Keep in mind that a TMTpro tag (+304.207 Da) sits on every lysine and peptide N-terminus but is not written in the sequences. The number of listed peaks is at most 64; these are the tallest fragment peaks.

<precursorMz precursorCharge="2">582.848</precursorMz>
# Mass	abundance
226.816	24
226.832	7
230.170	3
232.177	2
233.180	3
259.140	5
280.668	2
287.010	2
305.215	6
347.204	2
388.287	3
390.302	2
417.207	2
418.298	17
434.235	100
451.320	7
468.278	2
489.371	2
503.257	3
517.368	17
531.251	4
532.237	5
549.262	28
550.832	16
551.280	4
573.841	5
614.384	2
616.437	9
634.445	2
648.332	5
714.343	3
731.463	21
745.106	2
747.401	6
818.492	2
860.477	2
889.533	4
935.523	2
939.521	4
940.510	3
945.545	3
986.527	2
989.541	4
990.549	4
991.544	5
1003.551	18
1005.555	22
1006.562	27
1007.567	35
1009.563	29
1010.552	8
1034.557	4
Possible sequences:
1. LVVN[+0.9840]SATR: very strong, 99%
Mods: deamidation on N4
Monoisotopic mass: 1163.6835 Da
Matched intensity: 48%
Cleavages seen: 6 of 7
Order taken from the database: T7-R8
Peak labels:
347.204	y(3)
434.235	y(4)
549.262	y(5)
648.332	y(6)
747.401	y(7)
418.298	b(1)
517.368	b(2)
616.437	b(3)
731.463	b(4)
818.492	b(5)
889.533	b(6)
259.140	y(2)-NH3
417.207	y(4)-NH3
531.251	y(5)-H2O
532.237	y(5)-NH3
390.302	a(1)
489.371	a(2)
573.841	precursor-H2O++
305.215	tag ion

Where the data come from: Digested with trypsin. Spectrometer: Orbitrap Fusion Lumos.